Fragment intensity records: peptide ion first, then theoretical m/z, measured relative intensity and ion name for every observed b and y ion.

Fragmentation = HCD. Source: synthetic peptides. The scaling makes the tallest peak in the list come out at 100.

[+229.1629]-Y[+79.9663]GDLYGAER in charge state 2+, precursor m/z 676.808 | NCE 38
175.119 | 89 [y1]
304.162 | 10 [y2]
375.199 | 9 [y3]
432.220 | 24 [y4]
473.200 | 13 [b1]
530.221 | 4 [b2]
595.283 | 16 [y5]
645.248 | 100 [b3]
708.367 | 81 [y6]
758.332 | 47 [b4]
823.394 | 4 [y7]
880.416 | 13 [y8]
921.396 | 23 [b5]
978.417 | 32 [b6]
1049.454 | 19 [b7]
1178.497 | 18 [b8]

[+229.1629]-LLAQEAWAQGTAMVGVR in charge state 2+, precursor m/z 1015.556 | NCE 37
175.119 | 41 [y1]
331.209 | 10 [y3]
343.254 | 100 [b1]
430.277 | 8 [y4]
456.338 | 60 [b2]
527.375 | 37 [b3]
561.318 | 7 [y5]
632.355 | 10 [y6]
655.434 | 31 [b4]
733.403 | 4 [y7]
784.477 | 41 [b5]
790.424 | 14 [y8]
844.433 | 2 [y16^2]
855.514 | 44 [b6]
918.483 | 12 [y9]
989.520 | 20 [y10]
1041.593 | 17 [b7]
1112.630 | 11 [b8]
1175.599 | 19 [y11]
1240.689 | 3 [b9]
1246.636 | 29 [y12]
1375.679 | 16 [y13]
1503.737 | 10 [y14]
1574.774 | 20 [y15]
1687.858 | 14 [y16]

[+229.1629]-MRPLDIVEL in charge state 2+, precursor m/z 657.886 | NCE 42
132.102 | 5 [y1]
361.211 | 2 [b1]
364.228 | 2 [b4^2]
421.741 | 100 [b5^2]
477.785 | 4 [y8^2]
478.283 | 12 [b6^2]
517.312 | 2 [b2]
527.818 | 7 [b7^2]
592.339 | 4 [b8^2]
842.476 | 22 [b5]
955.560 | 4 [b6]
1054.628 | 1 [b7]

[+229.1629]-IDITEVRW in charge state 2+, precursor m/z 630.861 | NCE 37
205.097 | 16 [y1]
343.254 | 18 [b1]
458.281 | 72 [b2]
460.267 | 66 [y3]
528.816 | 23 [b7^2]
571.365 | 30 [b3]
672.413 | 48 [b4]
690.357 | 7 [y5]
801.456 | 100 [b5]
803.441 | 55 [y6]
900.524 | 25 [b6]

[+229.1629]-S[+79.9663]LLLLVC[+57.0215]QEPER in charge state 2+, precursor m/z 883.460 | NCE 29
175.119 | 40 [y1]
397.169 | 73 [b1]
401.214 | 100 [y3]
510.253 | 9 [b2]
530.257 | 9 [y4]
623.337 | 50 [b3]
658.315 | 14 [y5]
736.421 | 71 [b4]
818.346 | 73 [y6]
849.505 | 40 [b5]
917.415 | 62 [y7]
948.573 | 39 [b6]
1030.499 | 89 [y8]
1143.583 | 71 [y9]
1256.667 | 50 [y10]
1365.705 | 15 [b9]
1369.751 | 40 [y11]
1591.800 | 8 [b11]

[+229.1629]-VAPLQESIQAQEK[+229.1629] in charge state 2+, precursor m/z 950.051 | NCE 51
329.239 | 100 [b1]
376.276 | 15 [y1]
400.276 | 53 [b2]
497.328 | 7 [b3]
505.318 | 6 [y2]
610.413 | 8 [b4]
633.377 | 2 [y3]
704.414 | 2 [y4]
738.471 | 4 [b5]
867.514 | 2 [b6]
954.546 | 1 [b7]

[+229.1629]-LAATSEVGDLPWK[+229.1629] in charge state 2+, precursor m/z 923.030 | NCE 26
343.254 | 33 [b1]
376.276 | 30 [y1]
414.291 | 27 [b2]
485.328 | 28 [b3]
562.355 | 5 [y2]
586.376 | 22 [b4]
659.408 | 92 [y3]
673.408 | 10 [b5]
772.492 | 100 [y4]
802.451 | 27 [b6]
887.519 | 7 [y5]
901.519 | 31 [b7]
944.540 | 23 [y6]
958.541 | 5 [b8]
1043.609 | 13 [y7]
1073.568 | 63 [b9]
1172.651 | 4 [y8]
1186.652 | 30 [b10]
1259.683 | 8 [y9]
1283.704 | 1 [b11]
1360.731 | 9 [y10]
1431.768 | 7 [y11]
1469.784 | 5 [b12]
1502.805 | 10 [y12]

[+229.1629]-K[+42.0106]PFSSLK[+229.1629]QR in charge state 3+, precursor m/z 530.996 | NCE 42
175.119 | 37 [y1]
200.642 | 11 [b1^2]
249.168 | 1 [b2^2]
303.178 | 5 [y2]
322.702 | 2 [b3^2]
330.721 | 2 [y3^2]
366.218 | 5 [b4^2]
387.263 | 3 [y4^2]
400.276 | 100 [b1]
430.779 | 2 [y5^2]
474.295 | 4 [y6^2]
497.328 | 2 [b2]
547.830 | 5 [y7^2]
596.356 | 70 [y8^2]
644.397 | 10 [b3]
644.905 | 7 [b7^2]
660.435 | 2 [y3]
708.934 | 6 [b8^2]
731.429 | 5 [b4]
773.519 | 2 [y4]
818.461 | 5 [b5]
860.552 | 2 [y5]
931.545 | 3 [b6]
947.584 | 4 [y6]
1094.652 | 3 [y7]
1191.705 | 19 [y8]

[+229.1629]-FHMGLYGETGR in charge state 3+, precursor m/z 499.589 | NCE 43
175.119 | 16 [y1]
232.140 | 6 [y2]
257.652 | 30 [b2^2]
323.173 | 10 [b3^2]
333.188 | 24 [y3]
351.683 | 35 [b4^2]
377.239 | 73 [b1]
408.225 | 1 [b5^2]
462.231 | 6 [y4]
514.298 | 100 [b2]
519.252 | 46 [y5]
645.338 | 8 [b3]
682.315 | 30 [y6]
702.359 | 17 [b4]
795.400 | 6 [y7]
815.444 | 1 [b5]
852.421 | 12 [y8]
983.461 | 2 [y9]

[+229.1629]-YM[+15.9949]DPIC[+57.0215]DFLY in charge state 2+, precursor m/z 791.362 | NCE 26
182.081 | 3 [y1]
295.165 | 13 [y2]
540.269 | 4 [b2]
655.296 | 20 [b3]
752.349 | 8 [b4]
865.433 | 100 [b5]
1025.463 | 16 [b6]
1140.490 | 87 [b7]
1287.559 | 60 [b8]
1400.643 | 2 [b9]

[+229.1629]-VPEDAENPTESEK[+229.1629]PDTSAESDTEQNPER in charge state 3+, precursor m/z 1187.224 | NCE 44
175.119 | 48 [y1]
329.239 | 100 [b1]
401.214 | 31 [y3]
426.291 | 5 [b2]
515.257 | 9 [y4]
555.334 | 7 [b3]
643.316 | 27 [y5]
670.361 | 42 [b4]
741.398 | 11 [b5]
772.358 | 9 [y6]
870.441 | 12 [b6]
873.406 | 73 [y7]
984.484 | 16 [b7]
988.433 | 6 [y8]
1075.465 | 19 [y9]
1204.508 | 4 [y10]
1275.545 | 10 [y11]
1362.577 | 10 [y12]
1463.625 | 26 [y13]
1675.704 | 15 [y15]

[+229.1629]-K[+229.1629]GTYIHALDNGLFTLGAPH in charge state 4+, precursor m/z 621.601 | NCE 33
156.077 | 37 [y1]
253.130 | 76 [y2]
324.167 | 4 [y3]
373.252 | 1 [b3^2]
381.188 | 21 [y4]
386.906 | 36 [b6^3]
410.585 | 25 [b7^3]
448.280 | 8 [b8^3]
454.784 | 10 [b4^2]
486.622 | 28 [b9^3]
494.272 | 15 [y5]
511.326 | 46 [b5^2]
524.636 | 18 [b10^3]
543.644 | 100 [b11^3]
579.855 | 28 [b6^2]
581.338 | 12 [b12^3]
595.320 | 16 [y6]
615.374 | 21 [b7^2]
630.361 | 3 [b13^3]
664.044 | 3 [b14^3]
671.916 | 5 [b8^2]
729.429 | 10 [b9^2]
742.388 | 15 [y7]
786.451 | 4 [b10^2]
814.962 | 14 [b11^2]
855.472 | 5 [y8]
871.504 | 8 [b12^2]
912.494 | 2 [y9]
945.038 | 1 [b13^2]
1021.645 | 2 [b5]
1026.537 | 2 [y10]
1141.564 | 2 [y11]